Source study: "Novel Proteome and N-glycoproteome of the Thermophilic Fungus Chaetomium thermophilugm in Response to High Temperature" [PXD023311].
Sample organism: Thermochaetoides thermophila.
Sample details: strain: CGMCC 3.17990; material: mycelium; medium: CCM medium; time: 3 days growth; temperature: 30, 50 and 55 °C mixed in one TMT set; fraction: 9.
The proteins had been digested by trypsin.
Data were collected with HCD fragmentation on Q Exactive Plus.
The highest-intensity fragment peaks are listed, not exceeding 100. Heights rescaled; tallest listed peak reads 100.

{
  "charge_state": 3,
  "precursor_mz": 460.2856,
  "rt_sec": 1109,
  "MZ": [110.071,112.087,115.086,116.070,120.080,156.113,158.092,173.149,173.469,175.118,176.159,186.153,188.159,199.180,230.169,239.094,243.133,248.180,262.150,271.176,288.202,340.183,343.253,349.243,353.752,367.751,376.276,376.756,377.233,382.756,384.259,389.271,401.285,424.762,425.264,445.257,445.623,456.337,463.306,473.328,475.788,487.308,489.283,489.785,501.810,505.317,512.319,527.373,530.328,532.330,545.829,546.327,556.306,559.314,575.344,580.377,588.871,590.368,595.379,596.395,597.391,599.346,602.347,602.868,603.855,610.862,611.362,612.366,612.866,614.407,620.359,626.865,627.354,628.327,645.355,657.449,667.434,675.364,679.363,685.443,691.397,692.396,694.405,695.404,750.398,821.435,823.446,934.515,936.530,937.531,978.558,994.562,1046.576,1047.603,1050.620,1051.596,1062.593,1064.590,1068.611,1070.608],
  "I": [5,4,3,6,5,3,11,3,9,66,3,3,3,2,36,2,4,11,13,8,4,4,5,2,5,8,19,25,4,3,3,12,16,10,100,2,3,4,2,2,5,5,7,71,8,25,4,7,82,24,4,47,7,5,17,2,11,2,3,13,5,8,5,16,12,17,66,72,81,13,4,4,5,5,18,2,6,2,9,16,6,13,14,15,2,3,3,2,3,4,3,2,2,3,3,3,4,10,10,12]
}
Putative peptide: [TMT6plex]-FK[TMT6plex]N[Deamidated]ELIR (strong); else [TMT6plex]-FK[TMT6plex]N[Deamidated]EIIR (very weak)
The sequence fits with Ile and with Leu.
Mods: a TMT 6/10/11-plex tag on the N-terminus, a TMT 6/10/11-plex tag on K2 and deamidation on N3; Monoisotopic mass: 1377.8386 Da; Precursor mass error: -2.6 ppm; Intensity explained: 41%; Backbone bonds with an ion: 6 of 6; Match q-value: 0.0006; Observed mass: 1377.835 Da; Stretches of unproven order: none
Annotation for the leading candidate: y1+ 175.118 | y2+ 288.202 | y3+ 401.285 | y4+ 530.328 | y5+ 645.355 | y6++ 501.810 | b1+ 377.233 | b2++ 367.751 | b3++ 425.264 | b4+ 978.558 | b4++ 489.785 | b5++ 546.327 | b6++ 602.868 | y1-NH3+ 158.092 | y2-NH3+ 271.176 | y3-NH3+ 384.259 | y4-H2O+ 512.319 | y5-NH3+ 628.327 | a1+ 349.243 | imm R-NH3 112.087 | imm F 120.080 | tag ion 230.169